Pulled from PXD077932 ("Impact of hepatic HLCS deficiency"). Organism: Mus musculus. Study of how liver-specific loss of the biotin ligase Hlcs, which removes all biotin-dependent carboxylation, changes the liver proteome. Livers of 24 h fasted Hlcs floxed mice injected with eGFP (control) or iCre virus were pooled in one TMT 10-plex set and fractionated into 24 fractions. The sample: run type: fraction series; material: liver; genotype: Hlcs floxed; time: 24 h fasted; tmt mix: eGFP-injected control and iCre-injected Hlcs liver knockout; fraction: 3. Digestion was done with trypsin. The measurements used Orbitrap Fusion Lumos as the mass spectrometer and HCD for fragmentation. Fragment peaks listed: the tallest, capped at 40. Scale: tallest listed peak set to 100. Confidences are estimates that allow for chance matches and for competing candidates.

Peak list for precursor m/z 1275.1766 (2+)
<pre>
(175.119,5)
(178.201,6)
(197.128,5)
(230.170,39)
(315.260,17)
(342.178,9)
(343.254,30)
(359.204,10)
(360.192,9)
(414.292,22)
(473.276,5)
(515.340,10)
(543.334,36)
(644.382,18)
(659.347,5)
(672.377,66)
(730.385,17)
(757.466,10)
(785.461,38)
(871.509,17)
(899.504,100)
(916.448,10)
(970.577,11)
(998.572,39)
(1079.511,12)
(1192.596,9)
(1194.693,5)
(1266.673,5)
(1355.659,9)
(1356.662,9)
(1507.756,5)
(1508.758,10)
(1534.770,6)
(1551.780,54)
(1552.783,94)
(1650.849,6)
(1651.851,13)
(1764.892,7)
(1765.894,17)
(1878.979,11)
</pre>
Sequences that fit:
* (tmt)-LAEELNVPVYLYGEAAQTPSR | 99%
Molecular formula: C112[13C]4H182N27[15N]O36; Calculated mass: 2548.3376 Da; Precursor mass error: +0.4 ppm; Matched intensity: 92%; Backbone bonds with an ion: 15 of 20; Source protein: Formimidoyltransferase-cyclodeaminase (Ftcd, Q91XD4); Location: 115-135; Taxon: Mus musculus
Matched peaks: 175.119 -> y(1) | 197.128 -> int. VP | 230.170 -> intact tag | 315.260 -> a(1) | 342.178 -> y(3)-NH3 | 343.254 -> b(1) | 359.204 -> y(3) | 360.192 -> int. PVY | 414.292 -> b(2) | 473.276 -> int. PVYL | 515.340 -> a(3) | 543.334 -> b(3) | 644.382 -> a(4) | 659.347 -> y(6) | 672.377 -> b(4) | 730.385 -> y(7) | 757.466 -> a(5) | 785.461 -> b(5) | 871.509 -> a(6) | 899.504 -> b(6) | 916.448 -> y(9) | 970.577 -> a(7) | 998.572 -> b(7) | 1079.511 -> y(10) | 1192.596 -> y(11) | 1194.693 -> b(9) | 1266.673 -> precursor-NH3^2+ | 1355.659 -> y(12) | 1356.662 -> y(12) iso1 | 1551.780 -> y(14) | 1552.783 -> y(14) iso1 | 1650.849 -> y(15) | 1764.892 -> y(16)